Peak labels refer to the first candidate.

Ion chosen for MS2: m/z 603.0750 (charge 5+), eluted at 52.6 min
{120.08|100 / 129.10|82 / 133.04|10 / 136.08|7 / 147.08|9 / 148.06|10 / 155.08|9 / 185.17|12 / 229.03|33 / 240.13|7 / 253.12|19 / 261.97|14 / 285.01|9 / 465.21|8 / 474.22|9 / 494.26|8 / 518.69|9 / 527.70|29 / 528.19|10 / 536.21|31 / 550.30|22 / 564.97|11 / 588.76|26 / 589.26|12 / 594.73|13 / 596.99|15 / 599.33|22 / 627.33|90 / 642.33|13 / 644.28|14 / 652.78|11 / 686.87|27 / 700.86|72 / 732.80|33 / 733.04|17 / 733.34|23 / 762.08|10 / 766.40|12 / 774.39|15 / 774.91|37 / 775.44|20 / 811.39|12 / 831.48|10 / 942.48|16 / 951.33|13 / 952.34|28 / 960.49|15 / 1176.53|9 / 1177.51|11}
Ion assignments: 474.22 [y9++] | 1176.53 [y12] | 588.76 [y12++] | 652.78 [y13++] | 732.80 [y14++] | 550.30 [b9++] | 627.33 [b11++] | 700.86 [b12++] | 774.39 [b13++] | 465.21 [y9-H2O++] | 644.28 [y13-NH3++] | 120.08 [imm F] | 133.04 [imm C(cam)]
Possible identities:
* KGSC(+57.02)FHRIIPGFM(+15.99)C(+57.02)QGGDFTRHN(+0.98)GTGG (moderate)
Measured neutral mass: 3010.339 Da

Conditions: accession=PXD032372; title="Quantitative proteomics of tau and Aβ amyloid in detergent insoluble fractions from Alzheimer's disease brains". The sample analysed here came from Homo sapiens. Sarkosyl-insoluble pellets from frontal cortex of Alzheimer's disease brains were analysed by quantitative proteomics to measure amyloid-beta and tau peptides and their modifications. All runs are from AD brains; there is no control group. Sample details: material: frontal cortex; clinical group: Alzheimer's disease. Protease for the digest: Lys-N. Precursors were fragmented using HCD; instrument: Orbitrap Eclipse.